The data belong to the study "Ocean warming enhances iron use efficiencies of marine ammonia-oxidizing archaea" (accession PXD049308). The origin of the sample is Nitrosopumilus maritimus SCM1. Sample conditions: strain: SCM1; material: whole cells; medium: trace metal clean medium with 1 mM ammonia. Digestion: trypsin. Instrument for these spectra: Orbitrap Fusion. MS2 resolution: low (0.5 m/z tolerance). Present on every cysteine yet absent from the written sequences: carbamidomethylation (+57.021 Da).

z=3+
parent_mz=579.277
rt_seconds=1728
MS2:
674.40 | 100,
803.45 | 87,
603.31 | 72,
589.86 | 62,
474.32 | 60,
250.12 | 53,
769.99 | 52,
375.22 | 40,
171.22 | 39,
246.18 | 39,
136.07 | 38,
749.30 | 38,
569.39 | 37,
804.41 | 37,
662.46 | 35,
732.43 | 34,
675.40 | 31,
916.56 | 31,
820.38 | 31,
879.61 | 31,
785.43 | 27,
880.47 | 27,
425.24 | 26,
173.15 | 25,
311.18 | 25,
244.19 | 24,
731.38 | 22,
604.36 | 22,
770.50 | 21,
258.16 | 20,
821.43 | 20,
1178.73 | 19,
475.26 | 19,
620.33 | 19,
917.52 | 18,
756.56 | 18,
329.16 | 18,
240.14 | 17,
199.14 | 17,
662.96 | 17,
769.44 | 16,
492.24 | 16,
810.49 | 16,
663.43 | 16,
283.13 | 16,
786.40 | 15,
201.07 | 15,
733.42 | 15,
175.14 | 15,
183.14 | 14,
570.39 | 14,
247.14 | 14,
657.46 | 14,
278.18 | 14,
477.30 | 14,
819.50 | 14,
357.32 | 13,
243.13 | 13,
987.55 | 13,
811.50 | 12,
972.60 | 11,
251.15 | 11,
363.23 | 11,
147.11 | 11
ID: EQAYQEALEAEVEAR, probability 99%
Modifications: none | Formula: C73H114N20O29 | Bond coverage: 13 of 14 | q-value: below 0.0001 | Protein's organism: Nitrosopumilus maritimus | Order taken from the database: E1-Q2
Explained peaks: 175.14 is y1 +R, 246.18 is y2 +A, 375.22 is y3 +E, 474.32 is y4 +V, 603.31 is y5 +E, 674.40 is y6 +A, 803.45 is y7 +E, 916.56 is y8 +L, 987.55 is y9 +A, 258.16 is b2 +EQ, 329.16 is b3 +A, 492.24 is b4 +Y, 620.33 is b5 +Q, 749.30 is b6 +E, 820.38 is b7 +A, 785.43 is y7-H2O, 240.14 is b2-H2O, 311.18 is b3-H2O, 136.07 is immonium Y, 475.26 is y4 13C, 604.36 is y5 13C, 675.40 is y6 13C, 786.40 is y7-H2O 13C, 804.41 is y7 13C, 821.43 is b7 13C, 917.52 is y8 13C